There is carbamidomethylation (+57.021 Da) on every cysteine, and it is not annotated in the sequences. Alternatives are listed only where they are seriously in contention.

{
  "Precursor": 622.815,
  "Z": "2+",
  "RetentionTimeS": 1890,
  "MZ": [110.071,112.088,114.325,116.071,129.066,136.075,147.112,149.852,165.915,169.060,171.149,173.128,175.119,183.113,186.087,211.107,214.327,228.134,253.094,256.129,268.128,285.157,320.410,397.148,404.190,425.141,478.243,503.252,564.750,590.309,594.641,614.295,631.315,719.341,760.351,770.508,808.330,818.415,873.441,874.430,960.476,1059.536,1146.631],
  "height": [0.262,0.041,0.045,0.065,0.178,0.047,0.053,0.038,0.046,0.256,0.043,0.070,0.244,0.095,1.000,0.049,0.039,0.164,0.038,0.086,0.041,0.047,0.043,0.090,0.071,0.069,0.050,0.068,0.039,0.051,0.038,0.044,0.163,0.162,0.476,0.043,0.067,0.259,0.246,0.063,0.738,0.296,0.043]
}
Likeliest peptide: GQVSIEQVNDR
Posterior probability: 0.99
Mods: none | Theoretical neutral mass: 1243.6157 Da | Explained intensity: 64% | Backbone bonds with an ion: 8 of 10 | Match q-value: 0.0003 | Observed mass: 1243.615 Da
Fragment ions: imm R-NH3 112.088, b2-NH3 169.060, y1 175.119, b2 186.087, internal-QV 228.134, b3-NH3 268.128, b3 285.157, y3 404.190, y4 503.252, p-NH3++ 614.295, y5 631.315, y6 760.351, y7 873.441, y8 960.476, y9 1059.536

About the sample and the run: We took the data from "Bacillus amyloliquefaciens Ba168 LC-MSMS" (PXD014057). This sample is of Bacillus amyloliquefaciens origin. Conditions of this sample: strain: Ba168 (CGMCC 6462); material: culture supernatant proteins; medium: inorganic nitrogen medium (glucose, ammonium sulfate); time: 72 h; extract: ammonium sulfate precipitate, tryptic digest. Enzyme used for proteolysis: trypsin. Spectra were acquired on Q Exactive.